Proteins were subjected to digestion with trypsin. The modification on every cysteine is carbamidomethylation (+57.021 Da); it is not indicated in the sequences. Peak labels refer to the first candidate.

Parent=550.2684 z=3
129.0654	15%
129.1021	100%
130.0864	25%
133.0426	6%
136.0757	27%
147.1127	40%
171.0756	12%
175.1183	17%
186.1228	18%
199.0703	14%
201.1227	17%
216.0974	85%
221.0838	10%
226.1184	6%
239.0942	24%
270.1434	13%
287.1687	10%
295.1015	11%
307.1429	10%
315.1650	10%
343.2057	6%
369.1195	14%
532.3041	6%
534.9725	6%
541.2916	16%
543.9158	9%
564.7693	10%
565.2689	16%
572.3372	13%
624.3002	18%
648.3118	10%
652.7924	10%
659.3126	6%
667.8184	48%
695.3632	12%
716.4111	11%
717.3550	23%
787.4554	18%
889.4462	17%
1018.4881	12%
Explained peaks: 147.1127 -> y1 | 532.3041 -> y5 | 695.3632 -> y6 | 889.4462 -> y8 | 1018.4881 -> y9 | 624.3002 -> y11++ | 667.8184 -> y12++ | 717.3550 -> y13++ | 216.0974 -> b2 | 315.1650 -> b3 | 129.1021 -> y1-H2O | 130.0864 -> y1-NH3 | 564.7693 -> y10-H2O++ | 565.2689 -> y10-NH3++ | 659.3126 -> y12-NH3++ | 199.0703 -> b2-NH3 | 287.1687 -> a3 | 136.0757 -> imm. Y
ID: TNVSTQEGHYATNVK
Assignment confidence: confident, 99%
Modified residues: none | Formula: C69H109N21O26 | Precursor error: -1.1 ppm | Backbone bonds with an ion: 8 of 14 | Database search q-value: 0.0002 | Precursor neutral mass: 1647.783 Da | Residues whose order the peaks leave open: T1-N2, T5-Q6, G8-H9, A11-V14